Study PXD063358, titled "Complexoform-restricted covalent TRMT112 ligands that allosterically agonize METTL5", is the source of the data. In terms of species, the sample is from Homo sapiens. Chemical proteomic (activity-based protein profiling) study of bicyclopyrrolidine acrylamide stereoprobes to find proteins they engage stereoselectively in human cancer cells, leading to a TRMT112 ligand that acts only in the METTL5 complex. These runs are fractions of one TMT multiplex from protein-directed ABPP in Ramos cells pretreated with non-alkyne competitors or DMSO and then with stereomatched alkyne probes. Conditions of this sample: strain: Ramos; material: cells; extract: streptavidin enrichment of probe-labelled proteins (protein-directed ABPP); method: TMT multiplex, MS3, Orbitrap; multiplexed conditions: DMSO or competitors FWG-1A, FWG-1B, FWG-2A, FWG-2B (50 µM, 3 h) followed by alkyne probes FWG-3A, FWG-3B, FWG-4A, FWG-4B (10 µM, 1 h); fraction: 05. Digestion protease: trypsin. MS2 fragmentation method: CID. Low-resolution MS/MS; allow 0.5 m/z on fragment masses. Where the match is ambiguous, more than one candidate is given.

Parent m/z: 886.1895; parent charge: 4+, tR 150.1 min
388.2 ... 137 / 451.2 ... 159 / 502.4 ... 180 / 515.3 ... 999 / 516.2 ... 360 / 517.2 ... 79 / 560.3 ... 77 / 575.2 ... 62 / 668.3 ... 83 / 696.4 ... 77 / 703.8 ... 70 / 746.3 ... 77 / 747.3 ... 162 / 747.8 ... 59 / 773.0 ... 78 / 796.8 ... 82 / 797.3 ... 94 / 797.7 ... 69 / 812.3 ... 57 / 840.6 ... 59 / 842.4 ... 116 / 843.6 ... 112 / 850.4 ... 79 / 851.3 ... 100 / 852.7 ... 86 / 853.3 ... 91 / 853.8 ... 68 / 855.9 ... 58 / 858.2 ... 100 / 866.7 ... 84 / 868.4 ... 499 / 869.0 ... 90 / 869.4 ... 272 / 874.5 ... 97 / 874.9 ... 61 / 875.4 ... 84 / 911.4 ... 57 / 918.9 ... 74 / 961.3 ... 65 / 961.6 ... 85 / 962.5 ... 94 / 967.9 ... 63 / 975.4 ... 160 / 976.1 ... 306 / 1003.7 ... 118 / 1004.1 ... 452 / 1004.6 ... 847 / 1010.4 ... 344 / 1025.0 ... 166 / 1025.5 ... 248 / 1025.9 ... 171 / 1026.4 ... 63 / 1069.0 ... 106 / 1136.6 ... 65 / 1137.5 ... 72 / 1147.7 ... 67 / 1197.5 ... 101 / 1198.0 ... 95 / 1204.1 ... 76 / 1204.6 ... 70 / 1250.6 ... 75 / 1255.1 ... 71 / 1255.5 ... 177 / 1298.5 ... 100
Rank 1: [TMTpro]-PSASC[Carbamidomethyl]DTLLDDIEDIVSQEDSK[TMTpro]PQDR [high, 90%]
Mods: a TMTpro tag on the N-terminus, carbamidomethylation on C5 and a TMTpro tag on K22; Intensity explained: 28%; Taxon: Homo sapiens; Observed mass: 3540.729 Da
Peak assignments:
515.3 → y4
516.2 → y4 iso1
560.3 → b3
703.8 → y9 2+
747.3 → y10 2+
840.6 → y19 3+
852.7 → b13-H2O 2+
918.9 → b14 2+
975.4 → y14 2+ or b15 2+
1025.5 → b16 2+
1069.0 → b17 2+
1136.6 → b8
1197.5 → b19 2+
1298.5 → b21 2+